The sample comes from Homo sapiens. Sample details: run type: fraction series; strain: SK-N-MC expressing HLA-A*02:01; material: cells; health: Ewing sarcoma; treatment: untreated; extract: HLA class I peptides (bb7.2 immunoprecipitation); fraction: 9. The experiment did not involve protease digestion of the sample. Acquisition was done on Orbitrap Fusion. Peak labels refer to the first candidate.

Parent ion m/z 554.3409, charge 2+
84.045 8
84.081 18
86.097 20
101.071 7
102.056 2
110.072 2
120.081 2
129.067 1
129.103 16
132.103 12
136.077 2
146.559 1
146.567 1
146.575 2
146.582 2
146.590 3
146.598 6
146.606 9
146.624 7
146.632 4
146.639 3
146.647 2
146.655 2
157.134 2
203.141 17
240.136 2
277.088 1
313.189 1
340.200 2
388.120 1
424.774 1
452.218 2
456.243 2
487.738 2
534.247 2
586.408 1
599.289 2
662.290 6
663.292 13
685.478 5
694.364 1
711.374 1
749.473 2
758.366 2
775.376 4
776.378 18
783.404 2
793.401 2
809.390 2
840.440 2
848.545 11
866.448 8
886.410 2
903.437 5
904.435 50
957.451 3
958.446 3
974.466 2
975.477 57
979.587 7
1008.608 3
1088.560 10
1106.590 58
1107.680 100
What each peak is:
mz,ion
685.478,y6
848.545,y7
424.774,y7²⁺
979.587,y8
84.081,imm. K-NH3
86.097,imm. L/I
136.077,imm. Y
Call: KMYGKIIRV (prob. 0.90)
PTMs: none | Molecular formula: C51H90N14O11S | Monoisotopic mass: 1106.6634 Da | Intensity explained: 12% | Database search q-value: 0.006 | Protein match: Polypyrimidine tract-binding protein 2 (PTBP2, Q9UKA9) | Protein positions: 399-407 | Neutral mass: 1106.667 Da | Residues whose order the peaks leave open: G4-V9